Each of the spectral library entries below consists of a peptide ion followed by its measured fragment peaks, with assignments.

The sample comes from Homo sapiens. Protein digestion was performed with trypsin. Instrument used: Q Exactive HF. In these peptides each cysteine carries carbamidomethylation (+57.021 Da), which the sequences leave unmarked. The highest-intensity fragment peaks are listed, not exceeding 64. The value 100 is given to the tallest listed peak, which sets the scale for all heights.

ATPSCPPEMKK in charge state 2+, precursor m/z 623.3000
(105.365 2)
(128.250 2)
(129.102 21) "y1-18"
(133.043 2) "imm. C(cam)"
(145.097 2) "a2"
(147.113 6) "y1"
(157.097 2)
(173.092 2) "b2"
(175.119 9)
(185.091 3)
(215.084 2)
(218.093 2)
(275.207 2) "y2"
(279.081 2)
(292.131 2)
(305.984 3)
(327.114 3)
(363.163 2)
(431.223 3)
(462.339 2)
(468.040 2)
(532.279 13)
(537.256 9) "y9^2"
(559.302 100)
(573.636 2)
(583.295 3)
(605.293 3)
(729.397 20) "y6"
(833.692 2)
(889.424 4) "y7"
(976.453 3) "y8"
(1073.496 6) "y9"
(1103.136 2)
Posterior probability: 99%

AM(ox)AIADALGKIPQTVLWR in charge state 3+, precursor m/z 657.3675
(120.081 6)
(127.087 2)
(129.103 27)
(138.055 63)
(155.082 9) "b2-64"
(157.134 6) "AI-28 internal"
(159.091 2) "imm. W"
(175.120 6) "y1"
(185.129 7) "AI internal"
(186.124 21) "GK internal"
(198.125 3)
(202.053 19)
(219.080 43) "b2"
(226.119 10) "b3-64"
(233.165 3)
(256.167 3) "AIA internal"
(258.108 15) "ADA internal"
(260.138 2)
(261.159 3)
(281.198 2)
(285.190 2)
(290.117 40) "b3"
(299.207 9) "LGK internal"
(300.155 6) "IAD internal"
(305.976 3)
(329.145 3)
(332.164 2) "M(ox)AI internal"
(343.197 2)
(344.169 2) "y2-17"
(357.179 2) "DALG internal"
(370.243 2) "ALGK internal"
(371.193 12) "AIAD internal"
(375.207 8)
(410.239 2) "b5-64"
(414.236 2)
(441.252 2) "y7-18^2"
(442.228 8)
(450.258 12) "y7^2"
(457.254 2) "y3-17"
(474.285 3) "y3"
(483.327 3)
(555.309 2)
(556.309 2)
(573.353 2) "y4"
(598.351 3)
(599.855 2)
(651.376 3) "precursor-18^3"
(669.389 9)
(674.399 8) "y5"
(775.954 2)
(784.449 8) "y14^2"
(785.432 2) "y6-17"
(802.455 3) "y6"
(853.513 6)
(859.826 2)
(876.519 3) "y16^2"
(882.486 3) "y7-17"
(899.509 100) "y7"
(955.496 3)
(1012.597 17) "y8"
(1140.679 6) "y9"
(1197.716 18) "y10"
(1310.785 3) "y11"
(1597.699 2)
Posterior probability: 99%